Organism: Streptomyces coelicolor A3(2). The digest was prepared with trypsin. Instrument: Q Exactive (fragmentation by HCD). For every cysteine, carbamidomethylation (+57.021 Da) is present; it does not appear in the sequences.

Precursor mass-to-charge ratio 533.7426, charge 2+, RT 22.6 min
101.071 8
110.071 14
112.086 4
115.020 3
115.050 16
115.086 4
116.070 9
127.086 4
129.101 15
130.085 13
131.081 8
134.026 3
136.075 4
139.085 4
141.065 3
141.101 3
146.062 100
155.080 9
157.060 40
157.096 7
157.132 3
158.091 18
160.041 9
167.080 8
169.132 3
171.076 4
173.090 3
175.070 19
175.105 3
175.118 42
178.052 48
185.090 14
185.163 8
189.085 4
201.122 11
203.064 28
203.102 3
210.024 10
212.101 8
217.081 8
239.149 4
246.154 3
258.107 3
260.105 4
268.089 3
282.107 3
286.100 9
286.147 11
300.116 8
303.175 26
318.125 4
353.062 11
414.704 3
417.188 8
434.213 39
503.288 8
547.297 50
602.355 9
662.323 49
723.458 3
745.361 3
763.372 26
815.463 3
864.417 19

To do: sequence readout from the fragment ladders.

Since the precursor at m/z 533.7426 has charge 2+, its neutral mass is 1065.471 Da.

The y ions, taken from the C-terminus, build up from water plus a proton (19.018):
y1 175.118: +156.100 = R
y2 246.154: +71.036 = A
y3 303.175: +57.021 = G
y4 434.213: +131.038 = M
y5 547.297: +113.084 = L/I
y6 662.323: +115.026 = D
y7 763.372: +101.049 = T
y8 864.417: +101.045 = T
Subtracting the last y ion from MH+: 202.06 = a gap that could be A + M, or D + S

Putting the steps together: [202.06]TTDLMGAR. This is not a full sequence. L = Leu or Ile.

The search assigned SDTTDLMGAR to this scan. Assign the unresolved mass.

202.06: SD, 202.059 by calculation
The whole peptide comes to 1065.476 Da, against 1065.471 measured.

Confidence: near certain, 99%
Ions assigned:
y(1)+ 175.118
y(2)+ 246.154
y(3)+ 303.175
y(4)+ 434.213
y(5)+ 547.297
y(6)+ 662.323
y(7)+ 763.372
y(8)+ 864.417
b(2)+ 203.064
y(1)-NH3+ 158.091
y(3)-NH3+ 286.147
y(4)-NH3+ 417.188
y(7)-H2O+ 745.361
b(3)-H2O+ 286.100
a(2)+ 175.070
internal-TT-CO 175.105
internal-TT-H2O 185.090
internal-DT-CO 189.085
internal-TT 203.102
internal-DT 217.081
internal-MGA 260.105
internal-DTT-H2O 300.116
internal-DTT 318.125
imm. R-NH3 112.086